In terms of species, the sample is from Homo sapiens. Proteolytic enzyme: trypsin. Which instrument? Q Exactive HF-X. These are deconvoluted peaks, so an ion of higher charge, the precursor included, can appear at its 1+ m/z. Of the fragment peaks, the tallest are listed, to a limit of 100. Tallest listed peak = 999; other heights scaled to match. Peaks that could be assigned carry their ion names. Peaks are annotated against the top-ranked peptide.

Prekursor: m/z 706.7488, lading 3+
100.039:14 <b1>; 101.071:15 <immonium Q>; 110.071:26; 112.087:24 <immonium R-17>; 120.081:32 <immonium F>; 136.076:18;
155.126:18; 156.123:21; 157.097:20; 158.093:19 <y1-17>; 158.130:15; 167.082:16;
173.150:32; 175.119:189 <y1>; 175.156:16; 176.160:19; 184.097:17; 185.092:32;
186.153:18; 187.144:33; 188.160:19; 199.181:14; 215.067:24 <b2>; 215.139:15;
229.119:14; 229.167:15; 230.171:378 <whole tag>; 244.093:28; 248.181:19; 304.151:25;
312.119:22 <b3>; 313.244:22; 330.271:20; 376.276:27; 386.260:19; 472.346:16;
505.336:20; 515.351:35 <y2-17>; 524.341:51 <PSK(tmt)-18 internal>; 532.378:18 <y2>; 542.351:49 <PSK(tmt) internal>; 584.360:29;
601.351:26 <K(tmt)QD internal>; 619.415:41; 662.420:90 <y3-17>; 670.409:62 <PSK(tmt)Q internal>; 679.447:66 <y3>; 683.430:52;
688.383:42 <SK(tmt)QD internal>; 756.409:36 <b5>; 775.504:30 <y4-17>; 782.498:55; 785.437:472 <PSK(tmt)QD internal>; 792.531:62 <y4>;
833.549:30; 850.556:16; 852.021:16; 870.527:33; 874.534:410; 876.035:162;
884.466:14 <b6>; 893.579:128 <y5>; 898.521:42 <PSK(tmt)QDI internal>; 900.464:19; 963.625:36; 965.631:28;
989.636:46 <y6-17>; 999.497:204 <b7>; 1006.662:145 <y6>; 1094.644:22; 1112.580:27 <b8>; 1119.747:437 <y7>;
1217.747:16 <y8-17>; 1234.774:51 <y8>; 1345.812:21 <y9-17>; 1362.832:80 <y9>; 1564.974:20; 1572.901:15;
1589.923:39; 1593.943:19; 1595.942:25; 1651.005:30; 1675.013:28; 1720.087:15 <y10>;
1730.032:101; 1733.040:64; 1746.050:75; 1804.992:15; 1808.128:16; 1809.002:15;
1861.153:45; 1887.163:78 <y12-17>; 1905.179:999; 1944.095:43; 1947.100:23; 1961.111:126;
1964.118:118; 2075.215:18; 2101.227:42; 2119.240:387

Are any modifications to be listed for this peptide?
Modified: yes (acetylation on the N-terminus, a TMT 6/10/11-plex tag on K5 and a TMT 6/10/11-plex tag on K13).

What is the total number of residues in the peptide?
14 amino acid residues.

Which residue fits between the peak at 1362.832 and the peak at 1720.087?
The peaks are 357.255 apart, matching lysine (K) with a TMT 6/10/11-plex tag with residue mass 357.258.

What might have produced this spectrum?
1) (ac)-GDPSK(tmt)QDILTIFK(tmt)R [near certain, 99%]

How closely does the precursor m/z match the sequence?
Theory gives m/z 706.7490; the error is then -0.2 ppm.

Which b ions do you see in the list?
b1, b2, b3, b5, b6, b7 and b8.

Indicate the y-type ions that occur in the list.
y1, y2, y3, y4, y5, y6, y7, y8, y9 and y10.